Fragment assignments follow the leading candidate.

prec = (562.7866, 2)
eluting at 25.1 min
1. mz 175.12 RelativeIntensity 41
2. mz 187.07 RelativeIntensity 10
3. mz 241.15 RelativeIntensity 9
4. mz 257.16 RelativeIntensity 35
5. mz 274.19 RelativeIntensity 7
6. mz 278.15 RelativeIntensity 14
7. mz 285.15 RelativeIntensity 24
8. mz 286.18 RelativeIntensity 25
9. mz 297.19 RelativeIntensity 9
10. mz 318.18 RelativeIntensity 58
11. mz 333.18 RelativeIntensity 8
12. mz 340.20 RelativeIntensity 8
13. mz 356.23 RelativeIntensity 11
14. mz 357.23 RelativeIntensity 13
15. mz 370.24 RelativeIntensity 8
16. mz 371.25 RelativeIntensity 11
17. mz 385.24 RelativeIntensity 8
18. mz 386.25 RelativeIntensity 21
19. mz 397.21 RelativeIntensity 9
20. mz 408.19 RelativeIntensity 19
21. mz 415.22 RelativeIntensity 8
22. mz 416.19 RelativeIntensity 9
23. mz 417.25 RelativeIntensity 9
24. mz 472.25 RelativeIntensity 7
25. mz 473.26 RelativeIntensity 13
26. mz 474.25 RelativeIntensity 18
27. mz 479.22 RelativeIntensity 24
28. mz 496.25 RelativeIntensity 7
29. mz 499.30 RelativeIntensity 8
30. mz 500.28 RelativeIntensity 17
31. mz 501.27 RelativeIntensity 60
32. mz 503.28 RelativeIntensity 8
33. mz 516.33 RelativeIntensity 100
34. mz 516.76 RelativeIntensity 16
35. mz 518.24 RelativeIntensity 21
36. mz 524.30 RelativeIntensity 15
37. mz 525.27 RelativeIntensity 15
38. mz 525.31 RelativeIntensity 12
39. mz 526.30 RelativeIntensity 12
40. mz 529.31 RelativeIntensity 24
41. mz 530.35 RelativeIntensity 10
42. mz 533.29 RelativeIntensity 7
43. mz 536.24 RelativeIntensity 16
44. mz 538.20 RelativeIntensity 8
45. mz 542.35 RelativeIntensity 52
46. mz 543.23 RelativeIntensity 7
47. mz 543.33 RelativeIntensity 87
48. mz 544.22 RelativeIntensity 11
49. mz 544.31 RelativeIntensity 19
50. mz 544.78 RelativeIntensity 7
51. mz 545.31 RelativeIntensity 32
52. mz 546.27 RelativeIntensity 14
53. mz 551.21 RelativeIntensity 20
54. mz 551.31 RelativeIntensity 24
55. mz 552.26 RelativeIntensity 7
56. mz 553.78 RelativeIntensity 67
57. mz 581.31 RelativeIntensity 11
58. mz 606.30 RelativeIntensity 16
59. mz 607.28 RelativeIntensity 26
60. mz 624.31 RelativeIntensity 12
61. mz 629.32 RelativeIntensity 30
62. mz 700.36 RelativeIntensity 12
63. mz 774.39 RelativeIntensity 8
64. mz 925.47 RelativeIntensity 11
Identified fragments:
m/z 333.18: y3 +KEG
m/z 501.27: y5 +PA
m/z 629.32: y7 +GA
m/z 700.36: y8 +A
m/z 925.47: y11 +GPA
m/z 496.25: b6
m/z 624.31: b8 +GA
m/z 525.27: b12++
m/z 187.07: y2-H2O
m/z 408.19: b5-NH3
m/z 479.22: b6-NH3
m/z 536.24: b7-NH3
m/z 606.30: b8-H2O
m/z 607.28: b8-NH3
m/z 774.39: b10-H2O
m/z 553.78: parent-H2O++
m/z 297.19: int(PAK)
Best candidate: QAGPAAGAPAKEG - 99%
Elemental formula: C47H77N15O17
Precursor mass error: -3.1 ppm
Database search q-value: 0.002
Measured neutral mass: 1123.559 Da
Residues whose order the peaks leave open: Q1-A2, G3-A5, G7-A8, P9-A10, K11-E12

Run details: The proteins had been digested by trypsin. Mass spectrometer: LTQ Orbitrap Velos. Fragmentation method: CID.